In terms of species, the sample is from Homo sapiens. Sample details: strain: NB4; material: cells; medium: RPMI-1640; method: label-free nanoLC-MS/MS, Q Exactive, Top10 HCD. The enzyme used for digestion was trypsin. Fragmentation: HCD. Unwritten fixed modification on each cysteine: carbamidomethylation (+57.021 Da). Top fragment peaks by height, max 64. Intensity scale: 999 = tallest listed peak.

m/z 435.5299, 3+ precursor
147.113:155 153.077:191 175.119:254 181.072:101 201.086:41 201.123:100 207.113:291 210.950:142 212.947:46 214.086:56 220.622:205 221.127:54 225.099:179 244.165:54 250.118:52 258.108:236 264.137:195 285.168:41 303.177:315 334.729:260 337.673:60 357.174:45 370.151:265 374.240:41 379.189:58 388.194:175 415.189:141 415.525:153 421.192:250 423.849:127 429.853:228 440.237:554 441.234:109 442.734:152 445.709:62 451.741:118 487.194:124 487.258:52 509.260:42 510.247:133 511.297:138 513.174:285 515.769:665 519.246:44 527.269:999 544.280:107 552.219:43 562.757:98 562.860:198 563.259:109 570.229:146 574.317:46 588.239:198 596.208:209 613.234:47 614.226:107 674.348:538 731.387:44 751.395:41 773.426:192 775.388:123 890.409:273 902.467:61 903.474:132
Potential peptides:
- [Carbamyl]-HSFDTFSHQR (99%)
PTMs: carbamylation on the N-terminus; Molecular formula: C56H77N19O18; Calculated mass: 1303.5694 Da; Precursor mass error: -1.2 ppm; Share of listed intensity explained: 42%; Bonds covered: 9 of 9; From protein: Aldehyde dehydrogenase family 3 member A2 (ALDH3A2, P51648); Position in protein: 414-423; Taxon: Homo sapiens; Residues whose order the peaks leave open: none
Assignments: a1 at 153.077 | y1 at 175.119 | b1 at 181.072 | y3++ at 220.622 | int SH at 225.099 | y4++ at 264.137 | y2-H2O at 285.168 | y2 at 303.177 | y5++ at 337.673 | y6-H2O++ at 379.189 | y6++ at 388.194 | precursor-NH3+++ at 429.853 | y3 at 440.237 | y7++ at 445.709 | y4-H2O at 509.260 | y4-NH3 at 510.247 | y8++ at 519.246 | y4 at 527.269 | y9++ at 562.757 | y9++ M+1 at 563.259 | b5-H2O at 613.234 | y6 at 775.388 | y7 at 890.409